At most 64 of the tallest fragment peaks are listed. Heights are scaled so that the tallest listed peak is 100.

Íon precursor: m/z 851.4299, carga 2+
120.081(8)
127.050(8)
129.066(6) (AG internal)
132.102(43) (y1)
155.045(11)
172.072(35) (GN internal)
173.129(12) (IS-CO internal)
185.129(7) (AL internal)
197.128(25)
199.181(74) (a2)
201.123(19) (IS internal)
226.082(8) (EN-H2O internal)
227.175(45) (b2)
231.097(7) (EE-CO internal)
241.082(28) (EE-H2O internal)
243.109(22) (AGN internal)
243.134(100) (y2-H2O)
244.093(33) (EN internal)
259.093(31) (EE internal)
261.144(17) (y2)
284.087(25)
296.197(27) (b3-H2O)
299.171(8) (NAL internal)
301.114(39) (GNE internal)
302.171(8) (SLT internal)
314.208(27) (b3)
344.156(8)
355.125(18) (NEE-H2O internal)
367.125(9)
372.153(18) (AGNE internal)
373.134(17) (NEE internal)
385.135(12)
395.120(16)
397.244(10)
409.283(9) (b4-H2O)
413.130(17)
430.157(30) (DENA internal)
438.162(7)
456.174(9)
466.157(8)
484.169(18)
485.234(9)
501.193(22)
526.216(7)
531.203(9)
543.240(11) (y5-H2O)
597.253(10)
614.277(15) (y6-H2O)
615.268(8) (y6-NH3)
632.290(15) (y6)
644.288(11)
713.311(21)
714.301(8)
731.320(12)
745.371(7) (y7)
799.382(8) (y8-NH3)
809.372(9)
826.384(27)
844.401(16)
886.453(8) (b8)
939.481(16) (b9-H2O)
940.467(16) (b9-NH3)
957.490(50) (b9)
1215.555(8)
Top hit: LISLTDENALAGNEEL
Estimated probability: 0.90
Modifications: none
Elemental formula: C72H120N18O29
Calculated monoisotopic mass: 1700.8469 Da
Mass error: -0.9 ppm
Explained intensity: 70%
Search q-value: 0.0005
Protein match: Endoplasmin (Hsp90b1, P08113)
Taxon: Mus musculus
Precursor neutral mass: 1700.845 Da
Peptide ends: one end was not made by the enzyme

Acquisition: The material is from Mus musculus. Experimental condition: strain: NOD; material: pancreatic islets. The digesting enzyme was trypsin. Acquired on timsTOF. Where isotope peaks gave a fragment's charge, it was converted to its singly charged m/z.